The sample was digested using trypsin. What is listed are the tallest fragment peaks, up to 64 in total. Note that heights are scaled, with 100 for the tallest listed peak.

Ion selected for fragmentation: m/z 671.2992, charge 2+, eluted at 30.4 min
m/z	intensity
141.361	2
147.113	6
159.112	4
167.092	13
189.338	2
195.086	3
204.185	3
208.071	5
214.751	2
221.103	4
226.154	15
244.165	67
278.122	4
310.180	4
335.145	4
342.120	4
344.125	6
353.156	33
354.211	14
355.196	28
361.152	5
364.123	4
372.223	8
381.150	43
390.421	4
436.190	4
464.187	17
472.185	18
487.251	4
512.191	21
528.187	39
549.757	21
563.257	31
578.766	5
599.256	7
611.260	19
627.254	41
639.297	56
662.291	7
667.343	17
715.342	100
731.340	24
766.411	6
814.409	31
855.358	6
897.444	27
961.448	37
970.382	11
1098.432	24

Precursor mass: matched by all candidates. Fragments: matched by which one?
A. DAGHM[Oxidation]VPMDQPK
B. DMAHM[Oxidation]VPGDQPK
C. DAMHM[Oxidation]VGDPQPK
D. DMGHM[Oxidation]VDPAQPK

Chosen: A (DAGHM[Oxidation]VPMDQPK).

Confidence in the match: 0.99
Marked peaks: 147.113: y(1)+, 167.092: int(GH-CO), 195.086: int(GH), 226.154: y(2)-H2O+, 244.165: y(2)+, 342.120: int(GHM[Oxidation]), 344.125: int(PMD), 353.156: a(4)+, 354.211: y(3)-H2O+, 355.196: y(3)-NH3+, 372.223: y(3)+, 381.150: b(4)+, 464.187: b(5)-CH4SO+, 472.185: int(PMDQ), 487.251: y(4)+, 528.187: b(5)+, 549.757: y(9)++, 563.257: b(6)-CH4SO+, 599.256: a(6)+, 627.254: b(6)+, 639.297: parent-CH4SO++, 662.291: parent-H2O++, 715.342: y(6)+, 814.409: y(7)+, 897.444: y(8)-CH4SO+, 961.448: y(8)+, 970.382: b(9)+, 1098.432: b(10)+